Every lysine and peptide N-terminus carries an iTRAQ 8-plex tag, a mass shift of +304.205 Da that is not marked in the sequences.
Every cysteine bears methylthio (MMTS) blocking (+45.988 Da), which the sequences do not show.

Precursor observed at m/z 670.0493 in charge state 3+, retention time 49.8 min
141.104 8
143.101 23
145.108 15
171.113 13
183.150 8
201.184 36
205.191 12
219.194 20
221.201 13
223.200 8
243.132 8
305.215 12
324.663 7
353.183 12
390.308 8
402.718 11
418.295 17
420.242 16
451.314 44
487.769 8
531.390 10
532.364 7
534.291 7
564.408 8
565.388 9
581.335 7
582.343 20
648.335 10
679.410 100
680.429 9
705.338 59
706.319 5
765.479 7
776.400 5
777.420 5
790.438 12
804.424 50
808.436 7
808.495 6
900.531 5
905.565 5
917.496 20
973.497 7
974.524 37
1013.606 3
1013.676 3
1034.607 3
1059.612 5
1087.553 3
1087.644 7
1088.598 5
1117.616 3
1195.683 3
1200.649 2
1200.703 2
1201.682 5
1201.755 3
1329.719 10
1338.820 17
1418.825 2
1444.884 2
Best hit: DNNGVIGLLEPMK (0.99)
Mods: only the fixed ones | Monoisotopic mass: 2007.1284 Da | Bond coverage: 10 of 12 | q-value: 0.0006 | Residues whose order the peaks leave open: P11-M12
Fragment ions: y3 at 679.410, b4 at 705.338, b5 at 804.424, y1 at 451.314, b7 at 974.524, b6 at 917.496, b1 at 420.242, int IG at 171.113, y4-H2O at 790.438, tag ion at 305.215, b3 at 648.335, b10 at 1329.719, int LE at 243.132, b2 at 534.291, y6 at 1034.607, b9 at 1200.703

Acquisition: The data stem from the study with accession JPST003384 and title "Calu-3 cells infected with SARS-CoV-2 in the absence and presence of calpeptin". The analysed material came from Homo sapiens. The sample: strain: Calu-3; material: cells. Proteins were subjected to digestion with trypsin. Mass spectrometer: TripleTOF 5600.